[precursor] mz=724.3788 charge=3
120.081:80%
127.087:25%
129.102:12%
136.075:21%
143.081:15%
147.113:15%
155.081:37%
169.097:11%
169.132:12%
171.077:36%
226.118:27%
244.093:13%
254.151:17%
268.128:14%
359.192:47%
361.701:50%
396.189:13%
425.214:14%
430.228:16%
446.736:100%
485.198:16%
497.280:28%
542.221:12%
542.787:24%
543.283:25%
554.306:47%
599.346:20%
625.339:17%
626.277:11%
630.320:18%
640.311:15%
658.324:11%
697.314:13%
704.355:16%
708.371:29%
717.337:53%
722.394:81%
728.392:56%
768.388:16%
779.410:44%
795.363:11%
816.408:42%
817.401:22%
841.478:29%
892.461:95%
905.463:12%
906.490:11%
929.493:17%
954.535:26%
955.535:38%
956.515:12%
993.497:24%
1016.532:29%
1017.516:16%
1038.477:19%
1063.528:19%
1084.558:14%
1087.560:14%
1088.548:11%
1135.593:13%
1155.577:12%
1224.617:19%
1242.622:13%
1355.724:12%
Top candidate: RTDILEINEASLVSEAAPDK
Estimated confidence: 0.99
Molecular formula: C92H155N25O35
Matched intensity: 31%
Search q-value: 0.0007
Protein: Interferon activated gene 204 (Mnda, Q5U2R8)
Location: 281-300
Taxon: Rattus norvegicus
Measured neutral mass: 2170.115 Da
Residues whose order the peaks leave open: R1-L5, E15-A16, P18-D19
What each peak is:
m/z 129.10: y1-H2O+
m/z 147.11: y1+
m/z 359.19: y3+
m/z 430.23: y4+
m/z 542.79: b9++
m/z 543.28: b9++ isotope
m/z 599.35: b5+
m/z 630.32: y6+
m/z 717.34: y7+
m/z 728.39: b6+
m/z 816.41: y8+
m/z 841.48: b7+
m/z 929.49: y9+
m/z 955.54: b8+
m/z 1016.53: y10+
m/z 1084.56: b9+
m/z 1087.56: y11+
m/z 1224.62: b11-H2O+
m/z 1242.62: b11+
m/z 1355.72: b12+

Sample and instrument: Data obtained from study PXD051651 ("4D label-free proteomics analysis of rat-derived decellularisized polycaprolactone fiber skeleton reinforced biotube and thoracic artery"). Source organism: Rattus norvegicus. Decellularized scaffolds trypsin-digested; peptides separated on EASY-nLC 1000 nano-UHPLC, NSI ionization, analysed label-free (4D) on Orbitrap Exploris 480. Enzyme: trypsin. The spectra were recorded with HCD fragmentation.